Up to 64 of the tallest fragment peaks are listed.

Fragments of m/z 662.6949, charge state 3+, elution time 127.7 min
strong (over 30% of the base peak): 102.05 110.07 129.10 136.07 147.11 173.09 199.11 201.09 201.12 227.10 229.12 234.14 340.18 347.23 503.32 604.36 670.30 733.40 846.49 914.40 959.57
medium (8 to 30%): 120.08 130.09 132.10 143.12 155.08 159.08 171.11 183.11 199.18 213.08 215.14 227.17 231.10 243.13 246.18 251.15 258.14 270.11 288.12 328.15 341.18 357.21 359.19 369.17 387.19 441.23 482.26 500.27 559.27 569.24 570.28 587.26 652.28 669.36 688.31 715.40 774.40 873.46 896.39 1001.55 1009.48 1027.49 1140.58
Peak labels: 147.11 [y1], 234.14 [y2], 347.23 [y3], 503.32 [y5], 604.36 [y6], 733.40 [y7], 846.49 [y8], 959.57 [y9], 201.09 [b2], 587.26 [b6], 688.31 [b7], 914.40 [b9], 1027.49 [b10], 1140.58 [b11], 129.10 [y1-H2O], 130.09 [y1-NH3], 215.14 [y4-NH3²⁺], 715.40 [y7-H2O], 670.30 [b7-H2O], 896.39 [b9-H2O], 1009.48 [b10-H2O], 173.09 [a2], 159.08 [int GT], 171.11 [int TP-CO], 183.11 [int VT-H2O], 199.11 [int TP], 199.18 [int LL-CO], 201.12 [int VT], 213.08 [int TE-H2O], 227.10 [int PE], 227.17 [int LL], 229.12 [int EV], 231.10 [int TE], 243.13 [int EL], 258.14 [int TGV], 270.11 [int EGT-H2O], 288.12 [int EGT], 328.15 [int TPE], 340.18 [int PEL], 357.21 [int GVIS], 387.19 [int GTEV], 441.23 [int TPEL], 102.05 [E immonium]
Best match: AEGTEVTPELLLETGVISK
Certainty: 0.99
Chemical formula: C87H148N20O32; Calculated mass: 1985.0569 Da; Precursor mass error: +3.0 ppm; Matched intensity: 79%; Bonds covered: 12 of 18; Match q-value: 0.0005; Observed mass: 1985.063 Da; Order not shown by the fragments: A1-E2, G3-V6, P8-E9, G15-V16

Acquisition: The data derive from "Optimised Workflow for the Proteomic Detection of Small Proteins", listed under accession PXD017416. Sample from Bacillus subtilis subsp. subtilis str. 168. The sample: strain: 168 trp+; material: cells (intracellular proteins); extract: Lys-C digest; method: Q Exactive, HCD. Precursors were fragmented using HCD.